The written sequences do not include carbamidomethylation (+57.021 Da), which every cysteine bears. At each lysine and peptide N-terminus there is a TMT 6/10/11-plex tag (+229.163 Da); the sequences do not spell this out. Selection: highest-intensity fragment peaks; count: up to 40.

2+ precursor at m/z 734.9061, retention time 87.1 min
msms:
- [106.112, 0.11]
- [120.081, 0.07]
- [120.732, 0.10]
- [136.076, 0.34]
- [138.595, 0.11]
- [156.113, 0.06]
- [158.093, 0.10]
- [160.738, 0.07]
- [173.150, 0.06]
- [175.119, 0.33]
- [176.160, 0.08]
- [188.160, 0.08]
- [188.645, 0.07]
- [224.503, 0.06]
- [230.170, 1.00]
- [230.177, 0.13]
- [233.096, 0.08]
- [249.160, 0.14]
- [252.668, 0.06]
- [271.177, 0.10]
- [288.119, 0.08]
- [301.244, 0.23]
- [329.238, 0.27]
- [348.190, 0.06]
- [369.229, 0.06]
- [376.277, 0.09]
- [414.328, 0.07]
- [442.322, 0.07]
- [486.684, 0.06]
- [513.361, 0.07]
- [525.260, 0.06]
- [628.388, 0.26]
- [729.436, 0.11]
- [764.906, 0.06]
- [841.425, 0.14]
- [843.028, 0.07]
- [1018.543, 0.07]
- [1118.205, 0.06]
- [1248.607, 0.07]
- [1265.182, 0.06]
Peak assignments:
136.076 imm. Y
158.093 y1-NH3
175.119 y1
230.170 cleaved tag
233.096 int(TM)
271.177 y2-NH3
288.119 int(ADT)
301.244 a1
329.238 b1
348.190 int(AYL)
414.328 a2
442.322 b2
513.361 b3
628.388 b4
729.436 b5
841.425 y7
1018.543 b8
Interpretation: VIADTMSAYLR
Confidence in the match: very high
Could also be: none
Precursor mass error: +1.2 ppm | Matched intensity: 65% | Cleavages seen: 7 of 10 | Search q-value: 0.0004

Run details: Source organism: Drosophila melanogaster. Sample details: material: whole embryos; time: 3-5 h after egg laying (post-MZT); extract: iPOND streptavidin pull-down of EdU-labelled nascent chromatin; multiplexed conditions: EdU pulse and thymidine chase replicates. Digestion of the proteins employed trypsin. Precursor fragmentation: HCD.